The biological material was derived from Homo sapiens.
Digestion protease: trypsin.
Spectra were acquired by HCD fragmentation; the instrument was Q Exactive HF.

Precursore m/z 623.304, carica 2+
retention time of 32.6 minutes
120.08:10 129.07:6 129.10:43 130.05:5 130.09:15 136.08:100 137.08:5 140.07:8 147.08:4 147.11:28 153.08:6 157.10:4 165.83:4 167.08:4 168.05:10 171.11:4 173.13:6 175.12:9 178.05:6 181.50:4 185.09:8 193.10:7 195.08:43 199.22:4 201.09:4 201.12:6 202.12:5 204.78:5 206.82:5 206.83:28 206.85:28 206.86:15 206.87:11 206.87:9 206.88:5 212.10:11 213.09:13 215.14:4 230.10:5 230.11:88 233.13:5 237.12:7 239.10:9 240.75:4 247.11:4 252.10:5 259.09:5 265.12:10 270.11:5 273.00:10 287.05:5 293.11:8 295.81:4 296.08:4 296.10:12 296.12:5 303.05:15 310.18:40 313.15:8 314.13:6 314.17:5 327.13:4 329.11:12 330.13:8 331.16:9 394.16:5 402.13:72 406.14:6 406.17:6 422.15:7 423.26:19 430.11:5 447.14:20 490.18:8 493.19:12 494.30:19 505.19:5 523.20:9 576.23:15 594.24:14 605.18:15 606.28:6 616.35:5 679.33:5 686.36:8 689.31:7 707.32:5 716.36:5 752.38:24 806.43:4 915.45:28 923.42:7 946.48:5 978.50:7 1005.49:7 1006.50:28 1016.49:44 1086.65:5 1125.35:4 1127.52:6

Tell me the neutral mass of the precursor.
1244.593 Da = 2 × (m/z − 1.00728).

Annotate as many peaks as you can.
y1 +K at 147.11, y2 +Y at 310.18, y3 +L at 423.26, y4 +A at 494.30, y6 +EE at 752.38, y7 +Y at 915.45, y8 +T at 1016.49, b2 +TQ at 230.11, b3 +T at 331.16, y1-H2O at 129.10, y1-NH3 at 130.09, y9-NH3 at 1127.52, b2-H2O at 212.10, b2-NH3 at 213.09, b3-H2O at 313.15, b3-NH3 at 314.13, a2 at 202.12, internal EAL at 314.17, internal EEA at 330.13, internal TYE at 394.16, internal YEE at 422.15, internal YEEA at 493.19, internal TYEE at 523.20, imm(Y) at 136.08

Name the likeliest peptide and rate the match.
TQTYEEALYK
Assignment confidence: 99%
Other candidates: none

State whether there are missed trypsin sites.
It has none.

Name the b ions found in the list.
b2 and b3.

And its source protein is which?
Anterior gradient protein 2 homolog (AGR2, O95994), residues 55 to 64.

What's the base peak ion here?
The peak at m/z 136.08 is imm(Y): the immonium ion of tyrosine.